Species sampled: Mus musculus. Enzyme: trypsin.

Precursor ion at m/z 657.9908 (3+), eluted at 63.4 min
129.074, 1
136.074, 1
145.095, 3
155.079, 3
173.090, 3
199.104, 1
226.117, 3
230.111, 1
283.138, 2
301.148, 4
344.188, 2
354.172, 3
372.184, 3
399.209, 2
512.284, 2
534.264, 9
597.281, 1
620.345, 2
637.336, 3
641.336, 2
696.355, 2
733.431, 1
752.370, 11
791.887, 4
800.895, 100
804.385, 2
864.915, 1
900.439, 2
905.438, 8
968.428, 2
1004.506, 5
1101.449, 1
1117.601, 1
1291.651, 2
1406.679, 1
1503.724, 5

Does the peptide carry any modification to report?
No modifications to list.

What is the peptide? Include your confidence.
ATAGAPPDSSLVTYELHSR
Match probability: 99%
Not ruled out: none

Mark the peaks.
ion	m/z
immonium Y	136.074
a2	145.095
b2-H2O	155.079
b2	173.090
b3-H2O	226.117
int TAG	230.111
b4-H2O	283.138
b4	301.148
a5	344.188
b5-H2O	354.172
b5	372.184
y3	399.209
y4	512.284
int PPDSSL	597.281
y5	641.336
y13++	752.370
y14-H2O++	791.887
y14++	800.895
y6	804.385
y16++	864.915
y17++	900.439
y7	905.438
y8	1004.506
y9	1117.601
y11	1291.651
y12	1406.679
y13	1503.724

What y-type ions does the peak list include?
y3, y4, y5, y6, y7, y8, y9, y11, y12, y13, y14, y16 and y17.

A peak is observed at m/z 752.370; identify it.
At m/z 752.370 the ion is y13++, which denotes the last 13 residues (PDSSLVTYELHSR), charge 2+.

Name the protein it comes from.
Dynactin subunit 2 (Dctn2, Q99KJ8), residues 195 to 213.